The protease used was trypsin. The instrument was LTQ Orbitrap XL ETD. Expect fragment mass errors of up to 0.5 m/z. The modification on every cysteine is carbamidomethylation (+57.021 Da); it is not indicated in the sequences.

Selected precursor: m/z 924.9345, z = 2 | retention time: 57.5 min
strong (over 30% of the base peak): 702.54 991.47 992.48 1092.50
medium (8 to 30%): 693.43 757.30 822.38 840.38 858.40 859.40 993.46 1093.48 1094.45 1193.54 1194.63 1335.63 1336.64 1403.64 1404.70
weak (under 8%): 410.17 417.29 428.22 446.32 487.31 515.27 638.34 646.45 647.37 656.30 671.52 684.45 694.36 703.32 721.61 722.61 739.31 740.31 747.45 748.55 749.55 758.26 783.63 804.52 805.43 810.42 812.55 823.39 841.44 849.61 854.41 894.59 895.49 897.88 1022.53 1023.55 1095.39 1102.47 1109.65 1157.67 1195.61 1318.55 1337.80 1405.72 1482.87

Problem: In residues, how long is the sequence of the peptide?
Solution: 18 residues long.

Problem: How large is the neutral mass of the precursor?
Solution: By the relation M = (m/z − 1.00728) × 2, M is 1847.854 Da.

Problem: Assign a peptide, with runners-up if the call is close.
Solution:
  DGGSEPLTTPFTGGDLER (almost certain, 99%)

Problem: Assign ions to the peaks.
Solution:
y3: 417.29
b5-H2O: 428.22
b7-H2O: 638.34
b7: 656.30
y13-H2O++: 693.43
y13++: 702.54
b8-H2O: 739.31
y7: 747.45
y7 isotope: 748.55
b8: 757.30
b8 isotope: 758.26
y15++: 810.42
b9-H2O: 840.38
b9-H2O isotope: 841.44
b9: 858.40
b9 isotope: 859.40
y9: 991.47
y9 isotope: 992.48
y10: 1092.50
y10 isotope: 1093.48
b11: 1102.47
y11: 1193.54
y11 isotope: 1194.63
y13: 1403.64
y13 isotope: 1404.70

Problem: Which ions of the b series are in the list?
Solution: b7, b8, b9 and b11.